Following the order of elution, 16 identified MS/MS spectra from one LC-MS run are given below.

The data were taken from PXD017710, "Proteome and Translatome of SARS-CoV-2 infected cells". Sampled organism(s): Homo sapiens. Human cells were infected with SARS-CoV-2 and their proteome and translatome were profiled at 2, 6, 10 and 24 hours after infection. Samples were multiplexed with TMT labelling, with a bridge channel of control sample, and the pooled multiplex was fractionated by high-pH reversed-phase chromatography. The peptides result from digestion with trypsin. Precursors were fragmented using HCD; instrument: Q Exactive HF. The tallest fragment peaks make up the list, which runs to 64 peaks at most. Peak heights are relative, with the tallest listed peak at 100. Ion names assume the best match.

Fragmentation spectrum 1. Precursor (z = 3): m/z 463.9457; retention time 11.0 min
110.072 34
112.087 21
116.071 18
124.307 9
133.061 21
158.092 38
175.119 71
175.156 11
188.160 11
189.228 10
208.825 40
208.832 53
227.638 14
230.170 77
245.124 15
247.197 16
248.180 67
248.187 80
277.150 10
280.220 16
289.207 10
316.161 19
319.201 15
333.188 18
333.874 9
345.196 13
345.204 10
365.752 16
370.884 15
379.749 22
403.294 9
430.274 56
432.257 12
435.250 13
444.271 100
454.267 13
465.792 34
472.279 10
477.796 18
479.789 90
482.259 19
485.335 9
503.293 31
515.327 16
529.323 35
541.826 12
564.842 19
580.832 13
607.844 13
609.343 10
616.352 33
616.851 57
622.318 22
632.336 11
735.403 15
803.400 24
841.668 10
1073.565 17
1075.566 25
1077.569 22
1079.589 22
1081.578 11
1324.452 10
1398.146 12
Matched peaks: 175.119 (y1+ +R), 333.188 (y3+ +AS), 432.257 (y4+ +V), 503.293 (y5+ +A), 632.336 (y6+ +E), 803.400 (y8+ +GN), 379.749 (b3++ +[+229.1629]-K[+229.1629]GN), 444.271 (b4++ +E), 479.789 (b5++ +A), 529.323 (b6++ +V), 564.842 (b7++ +A), 158.092 (y1-NH3+), 245.124 (y2-NH3+), 316.161 (y3-NH3+), 112.087 (Imm-R-NH3), 230.170 (cleaved tag)
What it could be:
1. [+229.1629]-K[+229.1629]GNEAVASR | near certain, 99%
Elemental formula: C53[13C]8H106N16[15N]2O18
Monoisotopic mass: 1388.8142 Da
Precursor mass error: +0.8 ppm
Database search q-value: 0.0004
Protein's organism: Homo sapiens

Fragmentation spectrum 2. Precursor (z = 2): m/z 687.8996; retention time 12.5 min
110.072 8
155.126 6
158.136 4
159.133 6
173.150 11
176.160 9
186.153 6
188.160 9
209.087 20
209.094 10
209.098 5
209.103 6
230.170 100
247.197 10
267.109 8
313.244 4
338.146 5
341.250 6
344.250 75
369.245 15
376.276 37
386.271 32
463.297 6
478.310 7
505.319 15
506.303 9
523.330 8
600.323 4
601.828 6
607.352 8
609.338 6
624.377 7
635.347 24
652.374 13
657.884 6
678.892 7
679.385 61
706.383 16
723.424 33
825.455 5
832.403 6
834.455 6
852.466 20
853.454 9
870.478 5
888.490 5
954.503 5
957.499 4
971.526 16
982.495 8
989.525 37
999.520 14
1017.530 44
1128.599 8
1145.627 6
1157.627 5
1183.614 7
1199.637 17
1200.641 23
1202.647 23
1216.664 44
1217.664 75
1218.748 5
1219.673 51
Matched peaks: 376.276 (y1+ +K[+229.1629]), 505.319 (y2+ +E), 852.466 (y5+ +EAF), 989.525 (y6+ +H), 386.271 (b1+ +[+229.1629]-R), 523.330 (b2+ +H), 652.374 (b3+ +E), 870.478 (b5+ +AF), 999.520 (b6+ +E), 834.455 (y5-H2O+), 506.303 (b2-NH3+), 635.347 (b3-NH3+), 706.383 (b4-NH3+), 853.454 (b5-NH3+), 982.495 (b6-NH3+), 624.377 (a3+), 971.526 (a6+), 678.892 (p-H2O++), 679.385 (p-NH3++), 338.146 (int HEA), 110.072 (Imm-H), 230.170 (cleaved tag)
What it could be:
1. [+229.1629]-RHEAFEK[+229.1629] | near certain, 99%
Elemental formula: C56[13C]8H101N15[15N]2O16
Monoisotopic mass: 1373.7821 Da
Precursor mass error: +1.8 ppm
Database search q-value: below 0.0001

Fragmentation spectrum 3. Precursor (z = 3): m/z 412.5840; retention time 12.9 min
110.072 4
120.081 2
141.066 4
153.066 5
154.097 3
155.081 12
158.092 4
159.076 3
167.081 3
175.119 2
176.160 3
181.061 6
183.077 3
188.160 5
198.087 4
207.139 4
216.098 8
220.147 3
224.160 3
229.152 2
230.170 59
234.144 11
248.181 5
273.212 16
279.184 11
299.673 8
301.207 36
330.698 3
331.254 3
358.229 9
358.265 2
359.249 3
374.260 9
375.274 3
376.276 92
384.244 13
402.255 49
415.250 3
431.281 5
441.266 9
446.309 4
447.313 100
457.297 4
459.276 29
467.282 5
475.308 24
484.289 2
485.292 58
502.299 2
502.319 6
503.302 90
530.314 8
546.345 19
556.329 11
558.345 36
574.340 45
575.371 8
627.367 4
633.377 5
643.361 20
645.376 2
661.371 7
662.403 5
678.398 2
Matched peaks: 376.276 (y1+ +K[+229.1629]), 447.313 (y2+ +A), 224.160 (y2++), 575.371 (y3+ +Q), 662.403 (y4+ +S), 301.207 (b1+ +[+229.1629]-A), 402.255 (b2+ +T), 503.302 (b3+ +T), 574.340 (b4+ +A), 661.371 (b5+ +S), 358.265 (y1-H2O+), 359.249 (y1-NH3+), 558.345 (y3-NH3+), 645.376 (y4-NH3+), 384.244 (b2-H2O+), 485.292 (b3-H2O+), 556.329 (b4-H2O+), 643.361 (b5-H2O+), 273.212 (a1+), 374.260 (a2+), 475.308 (a3+), 546.345 (a4+), 633.377 (a5+), 141.066 (int AS-H2O), 159.076 (int AS), 198.087 (int SQ-H2O), 216.098 (int SQ), 230.170 (cleaved tag)
What it could be:
1. [+229.1629]-ATTASQAK[+229.1629] | near certain, 99%
Elemental formula: C47[13C]8H96N12[15N]2O17
Monoisotopic mass: 1234.7287 Da
Precursor mass error: +1.2 ppm
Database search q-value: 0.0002
Protein's organism: Homo sapiens

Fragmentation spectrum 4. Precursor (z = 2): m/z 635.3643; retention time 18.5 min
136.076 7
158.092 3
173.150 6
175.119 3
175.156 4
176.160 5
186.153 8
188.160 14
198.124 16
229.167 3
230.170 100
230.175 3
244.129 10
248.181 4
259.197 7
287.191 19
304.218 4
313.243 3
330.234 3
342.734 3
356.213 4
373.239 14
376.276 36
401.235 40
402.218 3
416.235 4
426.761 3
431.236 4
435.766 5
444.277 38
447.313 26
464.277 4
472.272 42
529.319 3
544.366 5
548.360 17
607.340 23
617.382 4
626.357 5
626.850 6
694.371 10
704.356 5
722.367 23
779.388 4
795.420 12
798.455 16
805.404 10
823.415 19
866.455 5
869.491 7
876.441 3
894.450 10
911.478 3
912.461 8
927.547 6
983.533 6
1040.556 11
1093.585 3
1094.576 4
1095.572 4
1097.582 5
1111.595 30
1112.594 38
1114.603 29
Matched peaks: 376.276 (y1+ +K[+229.1629]), 447.313 (y2+ +A), 548.360 (y3+ +T), 798.455 (y5+ +YS), 869.491 (y6+ +A), 983.533 (y7+ +N), 287.191 (b1+ +[+229.1629]-G), 401.235 (b2+ +N), 472.272 (b3+ +A), 722.367 (b5+ +YS), 823.415 (b6+ +T), 894.450 (b7+ +A), 617.382 (y4-H2O+), 704.356 (b5-H2O+), 805.404 (b6-H2O+), 876.441 (b7-H2O+), 259.197 (a1+), 373.239 (a2+), 444.277 (a3+), 694.371 (a5+), 795.420 (a6+), 866.455 (a7+), 626.357 (p-H2O++), 626.850 (p-NH3++), 136.076 (Imm-Y), 230.170 (cleaved tag)
What it could be:
1. [+229.1629]-GNAYSTAK[+229.1629] | near certain, 99%
Elemental formula: C50[13C]8H94N12[15N]2O17
Monoisotopic mass: 1268.7130 Da
Precursor mass error: +0.8 ppm
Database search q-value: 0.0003
Protein's organism: Homo sapiens

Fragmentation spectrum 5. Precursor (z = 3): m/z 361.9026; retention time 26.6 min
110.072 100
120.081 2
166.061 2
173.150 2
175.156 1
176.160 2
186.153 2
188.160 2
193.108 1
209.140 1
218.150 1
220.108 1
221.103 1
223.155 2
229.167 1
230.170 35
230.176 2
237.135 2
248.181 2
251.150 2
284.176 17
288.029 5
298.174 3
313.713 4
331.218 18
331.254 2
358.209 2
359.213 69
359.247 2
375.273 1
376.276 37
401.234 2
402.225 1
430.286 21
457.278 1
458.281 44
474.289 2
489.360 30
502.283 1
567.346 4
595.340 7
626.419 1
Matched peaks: 376.276 (y1+ +K[+229.1629]), 489.360 (y2+ +I), 595.340 (b5+), 359.247 (y1-NH3+), 626.419 (y4-NH3+), 313.713 (y4-NH3++), 567.346 (a5+), 230.170 (cleaved tag)
What it could be:
1. [+229.1629]-GPGPGIK[+229.1629] | very likely, 85%
Elemental formula: C44[13C]8H88N10[15N]2O12
Monoisotopic mass: 1082.6854 Da
Precursor mass error: +0.5 ppm
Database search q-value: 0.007
Protein's organism: Homo sapiens

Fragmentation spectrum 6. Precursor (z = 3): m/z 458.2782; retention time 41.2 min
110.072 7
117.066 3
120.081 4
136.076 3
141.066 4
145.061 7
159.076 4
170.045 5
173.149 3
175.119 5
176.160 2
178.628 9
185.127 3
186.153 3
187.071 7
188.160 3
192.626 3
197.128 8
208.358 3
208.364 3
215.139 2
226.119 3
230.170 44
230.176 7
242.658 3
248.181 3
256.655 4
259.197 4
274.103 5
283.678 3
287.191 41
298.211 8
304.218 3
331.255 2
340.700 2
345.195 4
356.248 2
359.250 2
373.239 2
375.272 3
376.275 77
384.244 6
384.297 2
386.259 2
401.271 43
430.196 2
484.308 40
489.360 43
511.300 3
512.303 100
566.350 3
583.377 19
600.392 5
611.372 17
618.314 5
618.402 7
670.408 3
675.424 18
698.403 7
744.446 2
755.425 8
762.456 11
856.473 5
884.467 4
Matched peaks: 376.275 (y1+ +K[+229.1629]), 489.360 (y2+ +L), 618.402 (y3+ +E), 675.424 (y4+ +G), 762.456 (y5+ +S), 287.191 (b1+ +[+229.1629]-G), 384.244 (b2+ +P), 512.303 (b3+ +Q), 611.372 (b4+ +V), 698.403 (b5+ +S), 755.425 (b6+ +G), 884.467 (b7+ +E), 359.250 (y1-NH3+), 600.392 (y3-H2O+), 744.446 (y5-H2O+), 259.197 (a1+), 356.248 (a2+), 484.308 (a3+), 583.377 (a4+), 670.408 (a5+), 856.473 (a7+), 117.066 (int SG-CO), 145.061 (int SG), 159.076 (int GE-CO), 187.071 (int GE), 226.119 (int PQ), 274.103 (int SGE), 230.170 (cleaved tag)
What it could be:
1. [+229.1629]-GPQVSGELK[+229.1629] | near certain, 99%
Elemental formula: C55[13C]8H107N13[15N]2O18
Monoisotopic mass: 1371.8128 Da
Precursor mass error: +0.0 ppm
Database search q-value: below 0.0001
Protein's organism: Homo sapiens

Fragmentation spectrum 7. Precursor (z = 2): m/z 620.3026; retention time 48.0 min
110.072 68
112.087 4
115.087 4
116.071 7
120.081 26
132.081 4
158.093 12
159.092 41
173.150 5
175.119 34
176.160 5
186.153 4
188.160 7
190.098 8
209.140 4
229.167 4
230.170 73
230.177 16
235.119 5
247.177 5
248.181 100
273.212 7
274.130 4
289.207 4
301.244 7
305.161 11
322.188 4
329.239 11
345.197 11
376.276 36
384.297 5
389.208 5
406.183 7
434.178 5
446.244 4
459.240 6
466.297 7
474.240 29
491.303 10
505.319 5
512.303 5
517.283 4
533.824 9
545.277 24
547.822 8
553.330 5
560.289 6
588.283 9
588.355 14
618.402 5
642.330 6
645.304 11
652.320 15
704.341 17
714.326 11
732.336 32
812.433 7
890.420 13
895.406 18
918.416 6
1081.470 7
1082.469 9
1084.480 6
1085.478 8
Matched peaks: 175.119 (y1+ +R), 322.188 (y2+ +F), 652.320 (y5+ +GSW), 895.406 (y7+ +NE), 345.197 (b1+ +[+229.1629]-D), 459.240 (b2+ +N), 588.283 (b3+ +E), 645.304 (b4+ +G), 732.336 (b5+ +S), 918.416 (b6+ +W), 158.093 (y1-NH3+), 305.161 (y2-NH3+), 714.326 (b5-H2O+), 560.289 (a3+), 704.341 (a5+), 890.420 (a6+), 112.087 (Imm-R-NH3), 120.081 (Imm-F), 159.092 (Imm-W), 230.170 (cleaved tag)
What it could be:
1. [+229.1629]-DNEGSWFR | near certain, 99%
Elemental formula: C52[13C]4H79N14[15N]O17
Monoisotopic mass: 1238.5883 Da
Precursor mass error: +1.9 ppm
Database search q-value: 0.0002
Protein's organism: Homo sapiens

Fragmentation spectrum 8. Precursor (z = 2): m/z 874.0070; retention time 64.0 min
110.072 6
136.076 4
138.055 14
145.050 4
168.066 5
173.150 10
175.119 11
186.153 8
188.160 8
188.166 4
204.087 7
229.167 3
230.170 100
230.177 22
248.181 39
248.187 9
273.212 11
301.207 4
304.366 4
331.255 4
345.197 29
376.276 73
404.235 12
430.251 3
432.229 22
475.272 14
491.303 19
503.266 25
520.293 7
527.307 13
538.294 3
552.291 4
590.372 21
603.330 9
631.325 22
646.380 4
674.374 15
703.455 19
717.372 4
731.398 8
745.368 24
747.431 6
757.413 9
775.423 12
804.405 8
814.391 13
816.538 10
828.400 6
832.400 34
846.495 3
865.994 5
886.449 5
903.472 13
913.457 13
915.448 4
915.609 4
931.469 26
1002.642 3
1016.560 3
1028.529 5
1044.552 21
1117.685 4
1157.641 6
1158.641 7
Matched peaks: 376.276 (y1+ +K[+229.1629]), 491.303 (y2+ +D), 590.372 (y3+ +V), 703.455 (y4+ +I), 816.538 (y5+ +I), 915.609 (y6+ +V), 1002.642 (y7+ +S), 345.197 (b1+ +[+229.1629]-D), 432.229 (b2+ +S), 503.266 (b3+ +A), 631.325 (b4+ +Q), 745.368 (b5+ +N), 832.400 (b6+ +S), 931.469 (b7+ +V), 1044.552 (b8+ +I), 1157.641 (b9+ +I), 814.391 (b6-H2O+), 913.457 (b7-H2O+), 404.235 (a2+), 475.272 (a3+), 603.330 (a4+), 717.372 (a5+), 804.405 (a6+), 903.472 (a7+), 1016.560 (a8+), 230.170 (cleaved tag), 1158.641 (b9+ M+1)
What it could be:
1. [+229.1629]-DSAQNSVIIVDK[+229.1629] | near certain, 99%
Elemental formula: C70[13C]8H133N17[15N]2O25
Monoisotopic mass: 1745.9929 Da
Precursor mass error: +3.7 ppm
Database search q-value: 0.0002
Protein's organism: Homo sapiens

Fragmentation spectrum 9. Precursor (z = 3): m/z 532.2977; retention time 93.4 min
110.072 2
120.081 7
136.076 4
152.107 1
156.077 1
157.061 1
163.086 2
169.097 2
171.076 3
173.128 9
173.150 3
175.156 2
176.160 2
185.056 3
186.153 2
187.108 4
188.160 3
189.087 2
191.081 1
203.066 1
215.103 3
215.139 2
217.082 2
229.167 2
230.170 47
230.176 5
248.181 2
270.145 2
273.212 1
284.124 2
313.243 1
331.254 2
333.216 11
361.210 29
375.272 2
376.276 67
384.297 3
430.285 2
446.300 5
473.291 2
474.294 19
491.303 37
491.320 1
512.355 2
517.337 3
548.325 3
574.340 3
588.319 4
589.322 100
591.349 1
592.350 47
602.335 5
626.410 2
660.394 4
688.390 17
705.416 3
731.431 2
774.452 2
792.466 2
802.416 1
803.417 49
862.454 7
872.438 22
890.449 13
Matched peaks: 376.276 (y1+ +K[+229.1629]), 491.303 (y2+ +D), 592.350 (y3+ +T), 792.466 (y5+ +SL), 361.210 (b1+ +[+229.1629]-M), 474.294 (b2+ +I), 589.322 (b3+ +D), 688.390 (b4+ +V), 803.417 (b5+ +D), 890.449 (b6+ +S), 473.291 (y2-H2O+), 574.340 (y3-H2O+), 774.452 (y5-H2O+), 872.438 (b6-H2O+), 333.216 (a1+), 446.300 (a2+), 660.394 (a4+), 862.454 (a6+), 185.056 (int DS-H2O), 187.108 (int DV-CO), 189.087 (int TD-CO), 203.066 (int DS), 215.103 (int DV), 215.139 (int LT), 217.082 (int TD), 230.170 (cleaved tag)
What it could be:
1. [+229.1629]-MIDVDSLTDK[+229.1629] | near certain, 99%
Elemental formula: C63[13C]8H121N13[15N]2O23S
Monoisotopic mass: 1593.8690 Da
Precursor mass error: +1.5 ppm
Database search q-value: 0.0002
Protein's organism: Homo sapiens

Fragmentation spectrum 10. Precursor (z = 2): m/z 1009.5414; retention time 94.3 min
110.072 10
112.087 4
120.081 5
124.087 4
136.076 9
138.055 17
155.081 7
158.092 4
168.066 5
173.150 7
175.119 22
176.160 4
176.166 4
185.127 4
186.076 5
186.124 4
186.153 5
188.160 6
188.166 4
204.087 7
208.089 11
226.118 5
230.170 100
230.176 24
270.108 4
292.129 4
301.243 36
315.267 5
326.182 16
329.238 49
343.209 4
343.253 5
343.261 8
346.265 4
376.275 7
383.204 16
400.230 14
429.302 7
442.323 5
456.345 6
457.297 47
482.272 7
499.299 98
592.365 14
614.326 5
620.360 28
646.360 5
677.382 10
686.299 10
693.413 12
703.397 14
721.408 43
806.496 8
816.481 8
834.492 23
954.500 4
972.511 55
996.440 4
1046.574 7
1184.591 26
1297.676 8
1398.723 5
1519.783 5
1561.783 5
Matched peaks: 175.119 (y1+ +R), 343.209 (y3+ +PA), 400.230 (y4+ +G), 499.299 (y5+ +V), 614.326 (y6+ +D), 972.511 (y10+), 1184.591 (y12+ +PD), 1297.676 (y13+ +L), 1398.723 (y14+ +T), 1561.783 (y15+ +Y), 329.238 (b1+ +[+229.1629]-V), 457.297 (b2+ +Q), 620.360 (b3+ +Y), 721.408 (b4+ +T), 834.492 (b5+ +L), 1046.574 (b7+ +PD), 1519.783 (b12+), 158.092 (y1-NH3+), 326.182 (y3-NH3+), 383.204 (y4-NH3+), 482.272 (y5-NH3+), 954.500 (y10-H2O+), 703.397 (b4-H2O+), 816.481 (b5-H2O+), 301.243 (a1+), 429.302 (a2+), 592.365 (a3+), 693.413 (a4+), 806.496 (a5+), 155.081 (int GP), 226.118 (int GPA), 270.108 (int PDG), 292.129 (int QY), 112.087 (Imm-R-NH3), 136.076 (Imm-Y), 230.170 (cleaved tag)
What it could be:
1. [+229.1629]-VQYTLPDGSTLDVGPAR | near certain, 99%
Elemental formula: C86[13C]4H145N22[15N]O29
Monoisotopic mass: 2017.0683 Da
Precursor mass error: -0.0 ppm
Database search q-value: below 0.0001
Protein's organism: Homo sapiens

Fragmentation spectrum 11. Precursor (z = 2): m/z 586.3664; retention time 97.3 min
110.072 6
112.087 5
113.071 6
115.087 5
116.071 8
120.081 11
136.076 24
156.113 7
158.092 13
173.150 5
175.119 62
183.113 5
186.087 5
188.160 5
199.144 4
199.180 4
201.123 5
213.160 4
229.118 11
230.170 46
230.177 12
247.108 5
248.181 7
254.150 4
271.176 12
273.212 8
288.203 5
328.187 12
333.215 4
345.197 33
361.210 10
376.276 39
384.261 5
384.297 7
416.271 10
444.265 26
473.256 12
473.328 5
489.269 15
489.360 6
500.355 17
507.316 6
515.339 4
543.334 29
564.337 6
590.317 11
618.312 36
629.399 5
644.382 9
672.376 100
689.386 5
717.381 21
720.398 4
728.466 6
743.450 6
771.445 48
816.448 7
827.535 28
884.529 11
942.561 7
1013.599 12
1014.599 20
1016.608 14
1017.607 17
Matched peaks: 175.119 (y1+ +R), 288.203 (y2+ +L), 500.355 (y4+ +VL), 629.399 (y5+ +E), 728.466 (y6+ +V), 827.535 (y7+ +V), 345.197 (b1+ +[+229.1629]-D), 444.265 (b2+ +V), 543.334 (b3+ +V), 672.376 (b4+ +E), 771.445 (b5+ +V), 884.529 (b6+ +L), 158.092 (y1-NH3+), 271.176 (y2-NH3+), 384.261 (y3-NH3+), 416.271 (a2+), 515.339 (a3+), 644.382 (a4+), 743.450 (a5+), 199.144 (int VV), 201.123 (int VE-CO), 213.160 (int VL), 229.118 (int VE), 328.187 (int VVE), 112.087 (Imm-R-NH3), 230.170 (cleaved tag)
What it could be:
1. [+229.1629]-DVVEVLLR | near certain, 99%
Elemental formula: C50[13C]4H95N12[15N]O15
Monoisotopic mass: 1170.7175 Da
Precursor mass error: +0.6 ppm
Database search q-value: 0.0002
Protein's organism: Homo sapiens

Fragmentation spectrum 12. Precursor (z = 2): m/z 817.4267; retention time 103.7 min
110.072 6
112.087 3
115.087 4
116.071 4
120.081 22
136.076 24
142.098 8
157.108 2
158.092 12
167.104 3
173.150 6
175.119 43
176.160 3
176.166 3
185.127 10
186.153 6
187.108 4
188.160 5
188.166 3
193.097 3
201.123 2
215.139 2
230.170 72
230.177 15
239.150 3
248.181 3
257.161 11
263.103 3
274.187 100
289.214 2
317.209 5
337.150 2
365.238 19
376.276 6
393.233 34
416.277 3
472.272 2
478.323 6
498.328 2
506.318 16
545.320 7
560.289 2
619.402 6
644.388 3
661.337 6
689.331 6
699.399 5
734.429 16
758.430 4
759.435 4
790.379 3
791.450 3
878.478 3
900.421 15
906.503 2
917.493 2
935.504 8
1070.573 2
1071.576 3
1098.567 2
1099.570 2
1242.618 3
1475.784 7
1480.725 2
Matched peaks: 175.119 (y1+ +R), 274.187 (y2+ +V), 900.421 (y8+), 393.233 (b1+ +[+229.1629]-Y), 506.318 (b2+ +I), 619.402 (b3+ +L), 734.429 (b4+ +D), 791.450 (b5+ +G), 878.478 (b6+ +S), 935.504 (b7+ +G), 1098.567 (b8+ +Y), 157.108 (y1-H2O+), 158.092 (y1-NH3+), 257.161 (y2-NH3+), 917.493 (b7-H2O+), 365.238 (a1+), 478.323 (a2+), 1070.573 (a8+), 263.103 (int FD), 112.087 (Imm-R-NH3), 120.081 (Imm-F), 136.076 (Imm-Y), 230.170 (cleaved tag), 1071.576 (a8+ M+1), 1099.570 (b8+ M+1)
What it could be:
1. [+229.1629]-YILDGSGYFDVR | near certain, 99%
Elemental formula: C73[13C]4H113N16[15N]O22
Monoisotopic mass: 1632.8351 Da
Precursor mass error: +2.3 ppm
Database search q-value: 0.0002
Protein's organism: Homo sapiens

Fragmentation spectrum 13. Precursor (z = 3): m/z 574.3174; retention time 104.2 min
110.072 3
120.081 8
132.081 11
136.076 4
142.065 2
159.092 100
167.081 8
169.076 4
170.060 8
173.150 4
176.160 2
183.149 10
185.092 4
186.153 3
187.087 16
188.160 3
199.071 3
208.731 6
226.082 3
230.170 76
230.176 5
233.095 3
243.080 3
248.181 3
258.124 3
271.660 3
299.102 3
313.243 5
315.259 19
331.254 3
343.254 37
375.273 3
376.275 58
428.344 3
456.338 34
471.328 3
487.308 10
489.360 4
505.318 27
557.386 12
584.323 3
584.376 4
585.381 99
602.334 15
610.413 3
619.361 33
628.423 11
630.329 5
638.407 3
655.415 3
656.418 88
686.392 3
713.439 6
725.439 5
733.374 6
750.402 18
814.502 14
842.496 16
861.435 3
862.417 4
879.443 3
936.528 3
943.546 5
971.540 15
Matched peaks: 376.275 (y1+ +K[+229.1629]), 505.318 (y2+ +E), 619.361 (y3+ +N), 750.402 (y4+ +M), 879.443 (y5+ +E), 343.254 (b1+ +[+229.1629]-I), 456.338 (b2+ +L), 585.381 (b3+ +E), 656.418 (b4+ +A), 842.496 (b5+ +W), 971.540 (b6+ +E), 487.308 (y2-H2O+), 602.334 (y3-NH3+), 733.374 (y4-NH3+), 861.435 (y5-H2O+), 862.417 (y5-NH3+), 638.407 (b4-H2O+), 315.259 (a1+), 428.344 (a2+), 557.386 (a3+), 628.423 (a4+), 814.502 (a5+), 943.546 (a6+), 258.124 (int AW), 159.092 (Imm-W), 230.170 (cleaved tag)
What it could be:
1. [+229.1629]-ILEAWEMNEK[+229.1629] | near certain, 99%
Elemental formula: C72[13C]8H127N15[15N]2O22S
Monoisotopic mass: 1719.9271 Da
Precursor mass error: +1.9 ppm
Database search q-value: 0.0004
Protein's organism: Homo sapiens

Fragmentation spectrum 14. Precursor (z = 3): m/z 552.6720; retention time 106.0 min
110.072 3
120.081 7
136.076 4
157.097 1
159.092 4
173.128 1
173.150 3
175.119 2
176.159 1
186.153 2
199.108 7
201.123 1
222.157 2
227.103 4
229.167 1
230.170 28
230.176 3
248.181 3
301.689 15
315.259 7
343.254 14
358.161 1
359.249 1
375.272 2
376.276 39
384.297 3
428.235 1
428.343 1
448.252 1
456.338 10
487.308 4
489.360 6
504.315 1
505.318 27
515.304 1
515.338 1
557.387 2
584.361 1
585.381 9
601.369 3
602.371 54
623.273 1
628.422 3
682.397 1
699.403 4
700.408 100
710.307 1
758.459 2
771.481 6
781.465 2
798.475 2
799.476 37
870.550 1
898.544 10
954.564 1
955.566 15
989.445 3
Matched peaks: 376.276 (y1+ +K[+229.1629]), 505.318 (y2+ +E), 602.371 (y3+ +P), 301.689 (y3++), 758.459 (y5+ +GV), 343.254 (b1+ +[+229.1629]-I), 456.338 (b2+ +L), 585.381 (b3+ +E), 700.408 (b4+ +D), 799.476 (b5+ +V), 898.544 (b6+ +V), 955.566 (b7+ +G), 359.249 (y1-NH3+), 487.308 (y2-H2O+), 584.361 (y3-H2O+), 682.397 (b4-H2O+), 781.465 (b5-H2O+), 315.259 (a1+), 428.343 (a2+), 557.387 (a3+), 771.481 (a5+), 870.550 (a6+), 157.097 (int VG), 199.108 (int PE-CO), 227.103 (int PE), 358.161 (int LED), 230.170 (cleaved tag)
What it could be:
1. [+229.1629]-ILEDVVGVPEK[+229.1629] | near certain, 99%
Elemental formula: C70[13C]8H132N14[15N]2O22
Monoisotopic mass: 1654.9911 Da
Precursor mass error: +1.8 ppm
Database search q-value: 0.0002
Protein's organism: Homo sapiens

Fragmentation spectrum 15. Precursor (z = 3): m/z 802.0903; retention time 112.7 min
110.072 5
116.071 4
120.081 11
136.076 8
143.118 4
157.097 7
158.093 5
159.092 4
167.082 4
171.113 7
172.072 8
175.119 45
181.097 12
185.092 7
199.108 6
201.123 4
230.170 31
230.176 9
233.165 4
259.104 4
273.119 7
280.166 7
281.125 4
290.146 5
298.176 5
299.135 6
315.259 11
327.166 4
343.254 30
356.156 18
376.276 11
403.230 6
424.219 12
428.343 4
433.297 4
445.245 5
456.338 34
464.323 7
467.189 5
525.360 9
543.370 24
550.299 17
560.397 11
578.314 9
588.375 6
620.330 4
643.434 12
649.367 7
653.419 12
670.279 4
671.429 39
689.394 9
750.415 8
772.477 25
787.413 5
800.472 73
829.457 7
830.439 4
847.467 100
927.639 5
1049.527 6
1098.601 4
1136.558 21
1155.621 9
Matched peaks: 175.119 (y1+ +R), 290.146 (y2+ +D), 403.230 (y3+ +L), 550.299 (y4+ +F), 649.367 (y5+ +V), 750.415 (y6+ +T), 847.467 (y7+ +P), 1049.527 (y9+ +SD), 1136.558 (y10+ +S), 343.254 (b1+ +[+229.1629]-L), 456.338 (b2+ +L), 543.370 (b3+ +S), 671.429 (b4+ +Q), 800.472 (b5+ +E), 1098.601 (b8+ +PSN), 1155.621 (b9+ +G), 158.093 (y1-NH3+), 273.119 (y2-NH3+), 829.457 (y7-H2O+), 830.439 (y7-NH3+), 525.360 (b3-H2O+), 653.419 (b4-H2O+), 315.259 (a1+), 428.343 (a2+), 643.434 (a4+), 772.477 (a5+), 143.118 (int GI-CO), 157.097 (int PS-CO), 167.082 (int PS-H2O), 171.113 (int GI), 172.072 (int NG), 181.097 (int PT-H2O), 185.092 (int PS), 199.108 (int PT), 201.123 (int LS), 259.104 (int SNG), 280.166 (int PTV-H2O), 281.125 (int PSN-H2O), 298.176 (int PTV), 299.135 (int PSN), 356.156 (int PSNG), 445.245 (int PTVF), 120.081 (Imm-F), 230.170 (cleaved tag)
What it could be:
1. [+229.1629]-LLSQEPSNGISSDPTVFLDR | near certain, 99%
Elemental formula: C102[13C]4H171N26[15N]O36
Monoisotopic mass: 2403.2485 Da
Precursor mass error: +0.3 ppm
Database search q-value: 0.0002
Protein's organism: Homo sapiens

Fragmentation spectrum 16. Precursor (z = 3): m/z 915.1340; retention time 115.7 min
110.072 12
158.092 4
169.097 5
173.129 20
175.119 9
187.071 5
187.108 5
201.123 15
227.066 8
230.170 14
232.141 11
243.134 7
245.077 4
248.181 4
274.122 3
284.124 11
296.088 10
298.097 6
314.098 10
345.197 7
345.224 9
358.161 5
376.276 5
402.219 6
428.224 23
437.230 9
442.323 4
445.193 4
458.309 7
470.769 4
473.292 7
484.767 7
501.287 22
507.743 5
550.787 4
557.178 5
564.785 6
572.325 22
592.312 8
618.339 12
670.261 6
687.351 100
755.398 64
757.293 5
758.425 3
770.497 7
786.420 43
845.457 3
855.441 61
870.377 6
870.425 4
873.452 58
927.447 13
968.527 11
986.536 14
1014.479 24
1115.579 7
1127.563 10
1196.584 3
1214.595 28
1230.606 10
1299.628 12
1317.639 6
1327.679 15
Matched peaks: 175.119 (y1+ +R), 232.141 (y2+ +G), 345.224 (y3+ +I), 458.309 (y4+ +I), 618.339 (y5+ +C[+57.0215]), 755.398 (y6+ +H), 870.425 (y7+ +D), 927.447 (y8+ +G), 1014.479 (y9+ +S), 507.743 (y9++), 1127.563 (y10+ +L), 1214.595 (y11+ +S), 1327.679 (y12+ +I), 345.197 (b1+ +[+229.1629]-D), 402.219 (b2+ +G), 501.287 (b3+ +V), 572.325 (b4+ +A), 687.351 (b5+ +D), 786.420 (b6+ +V), 873.452 (b7+ +S), 986.536 (b8+ +I), 1115.579 (b9+ +E), 1230.606 (b10+ +D), 1317.639 (b11+ +S), 158.092 (y1-NH3+), 1196.584 (y11-H2O+), 855.441 (b7-H2O+), 968.527 (b8-H2O+), 1299.628 (b11-H2O+), 473.292 (a3+), 758.425 (a6+), 845.457 (a7+), 169.097 (int VS-H2O), 173.129 (int SI-CO), 187.071 (int AD), 187.108 (int VS), 201.123 (int SI), 227.066 (int ED-H2O), 243.134 (int IE), 245.077 (int ED), 274.122 (int C[+57.0215]I), 298.097 (int HC[+57.0215]), 358.161 (int IED), 445.193 (int SIED), 110.072 (Imm-H), 230.170 (cleaved tag)
What it could be:
1. [+229.1629]-DGVADVSIEDSVISLSGDHC[+57.0215]IIGR | near certain, 99%
Elemental formula: C112[13C]4H192N31[15N]O42S
Monoisotopic mass: 2742.3697 Da
Precursor mass error: +3.8 ppm
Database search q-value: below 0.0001
Protein's organism: Homo sapiens